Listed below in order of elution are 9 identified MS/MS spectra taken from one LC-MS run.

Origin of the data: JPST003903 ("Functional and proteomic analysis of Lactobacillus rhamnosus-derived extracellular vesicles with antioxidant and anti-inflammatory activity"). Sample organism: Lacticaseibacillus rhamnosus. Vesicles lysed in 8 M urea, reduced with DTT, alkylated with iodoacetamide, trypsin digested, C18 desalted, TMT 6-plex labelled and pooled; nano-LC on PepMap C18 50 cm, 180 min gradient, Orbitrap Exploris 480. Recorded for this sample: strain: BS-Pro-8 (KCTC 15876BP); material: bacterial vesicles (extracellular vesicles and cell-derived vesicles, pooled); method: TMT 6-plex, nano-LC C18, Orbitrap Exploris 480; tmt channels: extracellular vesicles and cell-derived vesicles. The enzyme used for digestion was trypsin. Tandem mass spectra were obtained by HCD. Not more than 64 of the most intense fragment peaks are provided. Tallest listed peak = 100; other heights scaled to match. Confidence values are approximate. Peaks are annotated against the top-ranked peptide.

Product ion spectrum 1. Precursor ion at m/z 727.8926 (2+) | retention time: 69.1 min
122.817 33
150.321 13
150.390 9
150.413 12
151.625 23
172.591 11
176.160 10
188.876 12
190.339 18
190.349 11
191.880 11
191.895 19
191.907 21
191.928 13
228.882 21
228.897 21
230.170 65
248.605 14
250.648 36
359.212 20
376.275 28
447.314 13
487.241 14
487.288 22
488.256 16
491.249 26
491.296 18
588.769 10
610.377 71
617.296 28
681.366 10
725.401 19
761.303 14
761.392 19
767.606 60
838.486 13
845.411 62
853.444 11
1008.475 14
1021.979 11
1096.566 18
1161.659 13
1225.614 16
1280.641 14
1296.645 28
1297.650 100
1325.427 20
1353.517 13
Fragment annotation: [(230.170, "tag ion"), (359.212, "b1"), (376.275, "y1"), (447.314, "y2"), (488.256, "b2"), (610.377, "y3"), (617.296, "b3"), (725.401, "y4"), (838.486, "y5"), (845.411, "b5"), (1008.475, "b6"), (1096.566, "y7")]
ID: [+229.1629]-EEEIDYAK[+229.1629], probability 0.99
Theoretical neutral mass: 1453.7706 Da | Explained intensity: 34% | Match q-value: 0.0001 | Protein: Argininosuccinate synthase (argG, A0A807RQY4)

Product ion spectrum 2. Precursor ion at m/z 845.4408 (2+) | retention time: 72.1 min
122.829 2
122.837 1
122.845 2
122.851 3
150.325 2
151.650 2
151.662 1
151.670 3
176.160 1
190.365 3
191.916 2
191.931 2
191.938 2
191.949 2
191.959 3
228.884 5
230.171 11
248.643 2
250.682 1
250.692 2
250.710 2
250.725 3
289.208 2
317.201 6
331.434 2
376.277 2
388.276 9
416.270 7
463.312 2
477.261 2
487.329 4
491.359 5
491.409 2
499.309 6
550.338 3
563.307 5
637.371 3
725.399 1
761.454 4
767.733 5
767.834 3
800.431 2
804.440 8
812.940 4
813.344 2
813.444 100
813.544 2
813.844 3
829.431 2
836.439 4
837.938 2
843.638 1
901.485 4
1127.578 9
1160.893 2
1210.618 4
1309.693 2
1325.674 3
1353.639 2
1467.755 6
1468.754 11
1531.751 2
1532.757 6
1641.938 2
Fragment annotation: [(230.171, "tag ion"), (289.208, "a1"), (317.201, "b1"), (376.277, "y1"), (388.276, "a2"), (416.270, "b2"), (463.312, "y2"), (499.309, "b3-CH4SO"), (550.338, "y3"), (563.307, "b3"), (637.371, "y4"), (725.399, "b5-CH4SO"), (800.431, "y5"), (813.444, "prec-CH4SO 2+"), (836.439, "prec-H2O 2+"), (901.485, "y6"), (1127.578, "y8"), (1210.618, "y9-CH4SO")]
ID: [+229.1629]-SVM[+15.9949]PETYSSSK[+229.1629], probability 0.99
Theoretical neutral mass: 1688.8697 Da | Explained intensity: 58% | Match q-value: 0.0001

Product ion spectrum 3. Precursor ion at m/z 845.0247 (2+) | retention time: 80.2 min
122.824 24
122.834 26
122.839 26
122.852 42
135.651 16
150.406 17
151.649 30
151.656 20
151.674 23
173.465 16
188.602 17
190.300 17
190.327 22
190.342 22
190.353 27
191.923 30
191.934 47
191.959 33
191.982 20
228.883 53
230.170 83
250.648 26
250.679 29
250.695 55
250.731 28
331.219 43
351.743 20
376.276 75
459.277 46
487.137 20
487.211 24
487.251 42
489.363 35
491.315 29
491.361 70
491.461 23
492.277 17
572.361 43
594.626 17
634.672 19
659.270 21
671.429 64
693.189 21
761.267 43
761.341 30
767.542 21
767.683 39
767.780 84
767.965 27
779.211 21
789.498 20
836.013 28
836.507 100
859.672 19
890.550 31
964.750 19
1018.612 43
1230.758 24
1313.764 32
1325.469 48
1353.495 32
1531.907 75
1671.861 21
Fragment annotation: [(230.170, "tag ion"), (331.219, "b1"), (376.276, "y1"), (459.277, "b2"), (489.363, "y2"), (572.361, "b3"), (671.429, "b4"), (789.498, "y5"), (836.013, "prec-H2O 2+"), (836.507, "prec-NH3 2+"), (890.550, "y6"), (1018.612, "y7"), (1230.758, "y9"), (1313.764, "b10")]
ID: [+229.1629]-TQLVQTQTAIK[+229.1629], probability 0.99
Theoretical neutral mass: 1688.0238 Da | Explained intensity: 31% | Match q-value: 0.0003

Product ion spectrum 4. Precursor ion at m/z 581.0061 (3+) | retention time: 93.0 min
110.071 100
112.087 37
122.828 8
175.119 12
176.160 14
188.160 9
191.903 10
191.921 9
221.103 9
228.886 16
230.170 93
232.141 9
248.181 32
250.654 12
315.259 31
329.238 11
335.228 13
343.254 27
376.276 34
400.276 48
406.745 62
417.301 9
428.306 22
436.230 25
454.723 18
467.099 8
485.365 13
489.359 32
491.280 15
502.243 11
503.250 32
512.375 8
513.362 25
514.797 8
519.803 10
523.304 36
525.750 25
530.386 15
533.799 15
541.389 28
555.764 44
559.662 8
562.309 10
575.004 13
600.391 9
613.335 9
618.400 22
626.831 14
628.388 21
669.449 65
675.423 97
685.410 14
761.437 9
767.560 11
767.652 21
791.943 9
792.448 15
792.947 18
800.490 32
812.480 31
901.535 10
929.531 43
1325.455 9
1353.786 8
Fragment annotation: [(110.071, "immonium H"), (230.170, "tag ion"), (329.238, "b1"), (376.276, "y1"), (406.745, "y5 2+"), (428.306, "b2"), (489.359, "y2"), (533.799, "b7 2+"), (541.389, "b3"), (562.309, "b8 2+"), (575.004, "prec-H2O 3+"), (600.391, "y3-H2O"), (618.400, "y3"), (626.831, "b9 2+"), (669.449, "b4"), (675.423, "y4"), (800.490, "b5"), (812.480, "y5"), (901.535, "a6"), (929.531, "b6")]
ID: [+229.1629]-VVLQMEHGELK[+229.1629], probability 0.99
Theoretical neutral mass: 1740.0010 Da | Explained intensity: 50% | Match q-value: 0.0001

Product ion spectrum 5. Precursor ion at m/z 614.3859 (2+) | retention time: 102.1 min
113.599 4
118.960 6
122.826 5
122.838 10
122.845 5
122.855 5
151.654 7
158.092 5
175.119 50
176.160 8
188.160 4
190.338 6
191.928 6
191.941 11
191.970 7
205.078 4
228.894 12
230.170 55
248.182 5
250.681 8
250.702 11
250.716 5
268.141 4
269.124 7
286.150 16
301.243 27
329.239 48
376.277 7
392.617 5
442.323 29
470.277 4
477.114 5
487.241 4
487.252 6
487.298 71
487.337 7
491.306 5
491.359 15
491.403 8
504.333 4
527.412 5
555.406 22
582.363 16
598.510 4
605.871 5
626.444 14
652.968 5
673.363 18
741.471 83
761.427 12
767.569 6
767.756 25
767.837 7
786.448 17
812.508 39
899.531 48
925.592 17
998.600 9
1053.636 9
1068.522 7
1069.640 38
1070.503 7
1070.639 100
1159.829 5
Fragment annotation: [(158.092, "y1-NH3"), (175.119, "y1"), (230.170, "tag ion"), (286.150, "y2-NH3"), (301.243, "a1"), (329.239, "b1"), (442.323, "b2"), (470.277, "y4-NH3"), (487.298, "y4"), (527.412, "a3"), (555.406, "b3"), (605.871, "prec-NH3 2+"), (626.444, "b4"), (673.363, "y6"), (741.471, "b5"), (786.448, "y7"), (812.508, "b6"), (899.531, "y8"), (925.592, "b7")]
ID: [+229.1629]-VLIADAIQR, probability 0.99
Theoretical neutral mass: 1226.7550 Da | Explained intensity: 56% | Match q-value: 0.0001 | Protein: Ribonuclease Y (rny, A0A2A5L6W0)

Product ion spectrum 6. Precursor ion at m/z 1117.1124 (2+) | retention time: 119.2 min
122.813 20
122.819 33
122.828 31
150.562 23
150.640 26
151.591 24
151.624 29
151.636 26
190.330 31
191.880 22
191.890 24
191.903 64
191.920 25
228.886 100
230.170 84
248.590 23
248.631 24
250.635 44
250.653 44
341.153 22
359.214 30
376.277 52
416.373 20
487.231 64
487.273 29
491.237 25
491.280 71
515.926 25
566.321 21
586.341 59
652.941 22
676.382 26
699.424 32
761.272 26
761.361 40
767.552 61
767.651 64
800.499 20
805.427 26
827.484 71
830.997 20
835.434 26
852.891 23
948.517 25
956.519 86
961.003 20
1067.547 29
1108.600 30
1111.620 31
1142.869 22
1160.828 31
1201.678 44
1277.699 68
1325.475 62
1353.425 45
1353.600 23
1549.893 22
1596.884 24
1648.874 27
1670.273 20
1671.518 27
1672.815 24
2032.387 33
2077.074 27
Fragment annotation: [(230.170, "tag ion"), (359.214, "b1"), (376.277, "y1"), (586.341, "b3"), (676.382, "y4"), (699.424, "b4"), (805.427, "y5"), (827.484, "b5"), (956.519, "b6"), (1108.600, "prec-NH3 2+"), (1277.699, "y9")]
ID: [+229.1629]-ENLLQEPIYVEGQDK[+229.1629], probability 0.99
Theoretical neutral mass: 2232.2044 Da | Explained intensity: 25% | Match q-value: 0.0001 | Protein: DNA gyrase subunit B (gyrB, A0AAP8J1P1)

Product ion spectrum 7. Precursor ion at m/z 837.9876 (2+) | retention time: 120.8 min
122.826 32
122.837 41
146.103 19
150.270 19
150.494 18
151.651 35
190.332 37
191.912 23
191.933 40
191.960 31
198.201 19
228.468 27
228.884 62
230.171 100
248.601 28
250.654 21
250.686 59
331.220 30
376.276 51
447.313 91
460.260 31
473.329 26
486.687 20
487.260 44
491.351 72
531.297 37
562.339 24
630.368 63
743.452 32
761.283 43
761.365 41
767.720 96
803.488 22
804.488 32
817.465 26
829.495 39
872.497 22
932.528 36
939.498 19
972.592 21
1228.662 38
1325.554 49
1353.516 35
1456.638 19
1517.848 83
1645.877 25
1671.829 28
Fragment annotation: [(230.171, "tag ion"), (331.220, "b1"), (376.276, "y1"), (447.313, "y2"), (460.260, "b2"), (531.297, "b3"), (562.339, "y3"), (630.368, "b4"), (743.452, "b5"), (803.488, "y6"), (872.497, "b6"), (932.528, "y7"), (1228.662, "b10")]
ID: [+229.1629]-TEAVLEGLADAK[+229.1629], probability 0.99
Theoretical neutral mass: 1673.9605 Da | Explained intensity: 32% | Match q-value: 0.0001

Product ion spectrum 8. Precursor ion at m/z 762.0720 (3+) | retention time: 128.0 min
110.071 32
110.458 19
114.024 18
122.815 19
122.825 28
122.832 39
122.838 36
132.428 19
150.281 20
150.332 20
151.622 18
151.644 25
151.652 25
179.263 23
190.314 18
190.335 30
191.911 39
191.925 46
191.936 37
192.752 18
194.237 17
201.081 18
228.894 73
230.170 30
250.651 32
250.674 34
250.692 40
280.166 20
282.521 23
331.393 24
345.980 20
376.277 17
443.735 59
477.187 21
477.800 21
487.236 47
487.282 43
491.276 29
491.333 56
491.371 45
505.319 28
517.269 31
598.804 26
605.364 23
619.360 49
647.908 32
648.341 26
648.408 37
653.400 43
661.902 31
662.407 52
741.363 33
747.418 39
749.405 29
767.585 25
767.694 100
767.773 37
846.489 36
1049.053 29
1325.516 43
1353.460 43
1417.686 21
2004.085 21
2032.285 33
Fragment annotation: [(110.071, "immonium H"), (230.170, "tag ion"), (376.277, "y1"), (443.735, "b6 2+"), (517.269, "b7 2+"), (598.804, "b8 2+"), (619.360, "y4"), (648.341, "b9 2+"), (741.363, "b11 2+"), (749.405, "b5")]
ID: [+229.1629]-IGYDAHFYVADIADGAK[+229.1629], probability 0.90
Theoretical neutral mass: 2283.1941 Da | Explained intensity: 16% | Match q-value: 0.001 | Protein: Galactokinase (galK, Q29ZI9)

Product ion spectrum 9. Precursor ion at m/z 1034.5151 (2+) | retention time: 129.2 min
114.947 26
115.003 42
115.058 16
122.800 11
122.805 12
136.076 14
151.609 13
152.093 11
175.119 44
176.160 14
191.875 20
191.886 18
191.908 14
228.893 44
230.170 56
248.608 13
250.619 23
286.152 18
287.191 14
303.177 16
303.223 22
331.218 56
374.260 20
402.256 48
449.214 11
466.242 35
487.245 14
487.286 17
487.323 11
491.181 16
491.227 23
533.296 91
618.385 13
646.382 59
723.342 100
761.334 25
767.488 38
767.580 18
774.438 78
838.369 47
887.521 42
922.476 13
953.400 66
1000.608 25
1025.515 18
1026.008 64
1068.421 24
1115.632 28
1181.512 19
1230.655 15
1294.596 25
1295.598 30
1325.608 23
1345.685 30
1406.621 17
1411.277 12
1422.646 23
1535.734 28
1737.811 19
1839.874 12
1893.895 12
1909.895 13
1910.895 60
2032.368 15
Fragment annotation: [(136.076, "immonium Y"), (175.119, "y1"), (230.170, "tag ion"), (286.152, "y2-NH3"), (303.177, "y2"), (303.223, "a1"), (331.218, "b1"), (374.260, "a2"), (402.256, "b2"), (449.214, "y3-NH3"), (466.242, "y3"), (533.296, "b3"), (618.385, "a4"), (646.382, "b4"), (723.342, "y5"), (774.438, "b5"), (838.369, "y6"), (887.521, "b6"), (953.400, "y7"), (1000.608, "b7"), (1025.515, "prec-H2O 2+"), (1026.008, "prec-NH3 2+"), (1068.421, "y8"), (1115.632, "b8"), (1181.512, "y9"), (1230.655, "b9"), (1294.596, "y10"), (1295.598, "y10 isotope"), (1345.685, "b10"), (1422.646, "y11"), (1535.734, "y12"), (1737.811, "y14"), (1893.895, "b14")]
ID: [+229.1629]-TAMLQLLDDDQEYQR, probability 0.99
Theoretical neutral mass: 2067.0146 Da | Explained intensity: 66% | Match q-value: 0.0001 | Protein: UDP-N-acetylglucosamine 2-epimerase (non-hydrolyzing) (CYJ91_08835, A0AAP8J1K7)